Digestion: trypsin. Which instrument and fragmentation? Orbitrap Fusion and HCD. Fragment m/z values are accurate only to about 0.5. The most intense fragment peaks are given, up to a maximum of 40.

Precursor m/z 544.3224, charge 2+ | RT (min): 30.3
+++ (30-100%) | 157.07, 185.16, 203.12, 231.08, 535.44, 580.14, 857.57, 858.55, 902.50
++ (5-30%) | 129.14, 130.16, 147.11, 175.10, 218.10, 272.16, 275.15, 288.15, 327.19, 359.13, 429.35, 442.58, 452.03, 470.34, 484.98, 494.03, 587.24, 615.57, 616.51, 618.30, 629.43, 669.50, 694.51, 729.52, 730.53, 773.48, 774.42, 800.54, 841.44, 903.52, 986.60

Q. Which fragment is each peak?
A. 147.11 -> y_1 +K; 275.15 -> y_2 +K; 616.51 -> y_5 +DLL; 729.52 -> y_6 +L; 800.54 -> y_7 +A; 857.57 -> y_8 +G; 429.35 -> y_8^2; 986.60 -> y_9 +E; 494.03 -> y_9^2; 231.08 -> b_2 +TE; 288.15 -> b_3 +G; 359.13 -> b_4 +A; 587.24 -> b_6 +LD; 129.14 -> y_1-H2O; 484.98 -> y_9-H2O^2; 203.12 -> a_2; 535.44 -> prec-H2O^2

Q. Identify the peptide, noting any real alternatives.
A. TEGALDLLKK
Estimated confidence: 99%
Other possibilities: none

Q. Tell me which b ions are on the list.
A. b2, b3, b4 and b6.